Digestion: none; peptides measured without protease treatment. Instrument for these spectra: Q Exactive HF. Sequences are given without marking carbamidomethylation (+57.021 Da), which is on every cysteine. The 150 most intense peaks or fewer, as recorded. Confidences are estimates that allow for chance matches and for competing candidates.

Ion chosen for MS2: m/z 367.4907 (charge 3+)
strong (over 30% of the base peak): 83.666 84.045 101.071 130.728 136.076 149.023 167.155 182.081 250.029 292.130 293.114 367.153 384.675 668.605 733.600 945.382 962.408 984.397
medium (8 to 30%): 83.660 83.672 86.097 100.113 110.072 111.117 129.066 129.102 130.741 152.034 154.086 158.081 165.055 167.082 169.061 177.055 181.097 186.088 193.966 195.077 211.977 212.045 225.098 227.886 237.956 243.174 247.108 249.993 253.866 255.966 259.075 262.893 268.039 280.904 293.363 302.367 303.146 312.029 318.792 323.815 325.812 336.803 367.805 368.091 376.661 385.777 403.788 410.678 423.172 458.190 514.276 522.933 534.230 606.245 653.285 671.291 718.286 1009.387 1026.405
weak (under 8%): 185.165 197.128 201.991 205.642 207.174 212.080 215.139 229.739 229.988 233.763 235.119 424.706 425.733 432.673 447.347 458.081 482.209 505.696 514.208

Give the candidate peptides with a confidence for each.
GQM(ox)PHSHQY - confident

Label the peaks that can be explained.
182.081 -> y1, 534.230 -> y4, 671.291 -> y5, 384.675 -> y6^2+, 458.190 -> y7^2+, 186.088 -> b2, 292.130 -> y2-18, 293.114 -> y2-17, 653.285 -> y5-18, 1026.405 -> y8-17, 169.061 -> b2-17, 84.045 -> immonium Q-17, 101.071 -> immonium Q, 110.072 -> immonium H, 136.076 -> immonium Y